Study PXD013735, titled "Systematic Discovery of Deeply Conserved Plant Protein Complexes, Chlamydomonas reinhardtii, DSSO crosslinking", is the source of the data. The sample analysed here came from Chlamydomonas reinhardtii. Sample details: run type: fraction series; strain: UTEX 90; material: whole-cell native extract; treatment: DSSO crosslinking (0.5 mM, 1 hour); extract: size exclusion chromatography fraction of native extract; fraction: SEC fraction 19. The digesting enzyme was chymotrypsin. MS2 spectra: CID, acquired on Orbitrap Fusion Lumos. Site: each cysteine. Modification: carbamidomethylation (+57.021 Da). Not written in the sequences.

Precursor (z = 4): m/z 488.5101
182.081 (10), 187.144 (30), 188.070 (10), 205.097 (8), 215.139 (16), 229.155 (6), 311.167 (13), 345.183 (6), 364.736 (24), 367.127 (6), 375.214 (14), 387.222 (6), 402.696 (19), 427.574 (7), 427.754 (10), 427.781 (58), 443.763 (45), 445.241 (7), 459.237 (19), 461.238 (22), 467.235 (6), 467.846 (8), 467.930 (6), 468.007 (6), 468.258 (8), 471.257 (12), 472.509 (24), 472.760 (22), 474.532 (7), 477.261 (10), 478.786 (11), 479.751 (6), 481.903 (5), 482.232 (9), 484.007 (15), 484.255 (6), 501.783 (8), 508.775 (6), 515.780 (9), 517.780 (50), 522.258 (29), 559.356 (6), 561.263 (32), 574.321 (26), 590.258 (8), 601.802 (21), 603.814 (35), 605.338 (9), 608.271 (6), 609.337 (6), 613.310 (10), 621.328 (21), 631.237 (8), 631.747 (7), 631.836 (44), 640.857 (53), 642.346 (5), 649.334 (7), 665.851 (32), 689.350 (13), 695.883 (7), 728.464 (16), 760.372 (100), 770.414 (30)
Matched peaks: 522.258 -> y4, 621.328 -> y5, 311.167 -> y5²⁺, 375.214 -> y6²⁺, 461.238 -> y8²⁺, 517.780 -> y9²⁺, 574.321 -> y10²⁺, 631.836 -> y11²⁺, 695.883 -> y12²⁺, 561.263 -> b4, 689.350 -> b5, 345.183 -> b5²⁺, 402.696 -> b6²⁺, 459.237 -> b7²⁺, 515.780 -> b8²⁺, 601.802 -> b10²⁺, 665.851 -> b11²⁺, 477.261 -> b12³⁺, 508.775 -> y9-H2O²⁺, 472.509 -> parent-CH4SO⁴⁺, 484.007 -> parent-H2O⁴⁺, 484.255 -> parent-NH3⁴⁺, 472.760 -> parent-CH4SO⁴⁺ iso1
Sequence: CRLMKDILGDKVEKVM[+15.9949] (0.99)
PTMs: oxidation on M16; Formula: C82H147N23O25S3; Calculated mass: 1950.0101 Da; Mass error: +0.6 ppm; Bond coverage: 8 of 15; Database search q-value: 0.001; Source protein: Histidine kinase/HSP90-like ATPase domain-containing protein (CHLRE_09g386750v5, A8J1U1); Residues: 545-560; Taxon: Chlamydomonas reinhardtii; Observed mass: 1950.011 Da; Termini: one end was not made by the enzyme